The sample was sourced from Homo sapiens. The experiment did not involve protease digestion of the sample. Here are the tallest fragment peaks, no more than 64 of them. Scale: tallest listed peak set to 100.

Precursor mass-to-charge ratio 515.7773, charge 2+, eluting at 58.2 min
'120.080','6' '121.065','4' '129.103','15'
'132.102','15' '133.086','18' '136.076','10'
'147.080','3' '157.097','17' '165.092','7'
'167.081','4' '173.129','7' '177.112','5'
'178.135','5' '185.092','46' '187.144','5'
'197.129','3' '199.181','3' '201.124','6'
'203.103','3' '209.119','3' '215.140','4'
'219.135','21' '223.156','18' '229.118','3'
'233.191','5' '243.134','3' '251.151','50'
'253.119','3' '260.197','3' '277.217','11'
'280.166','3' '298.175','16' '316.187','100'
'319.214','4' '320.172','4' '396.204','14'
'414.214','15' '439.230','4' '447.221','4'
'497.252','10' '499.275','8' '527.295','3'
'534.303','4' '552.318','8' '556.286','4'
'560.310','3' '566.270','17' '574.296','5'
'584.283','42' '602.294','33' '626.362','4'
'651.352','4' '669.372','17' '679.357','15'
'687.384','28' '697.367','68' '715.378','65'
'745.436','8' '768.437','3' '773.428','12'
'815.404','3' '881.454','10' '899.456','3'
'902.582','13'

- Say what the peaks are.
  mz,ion
132.10,y1 +L
219.14,y2 +S
316.19,y3 +P
251.15,b2 +HL
414.21,b3 +Y
602.29,b5 +TS
715.38,b6 +L
899.46,b8 +PS
201.12,y2-H2O
298.18,y3-H2O
396.20,b3-H2O
497.25,b4-H2O
584.28,b5-H2O
697.37,b6-H2O
881.45,b8-H2O
223.16,a2
574.30,a5
687.38,a6
157.10,int(PS-CO)
167.08,int(PS-H2O)
185.09,int(PS)
136.08,imm(Y)

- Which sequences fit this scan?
  HLYTSLPSL 99%

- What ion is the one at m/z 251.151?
  m/z 251.151 is due to b2, that is, the first 2 residues (HL), charge 1+.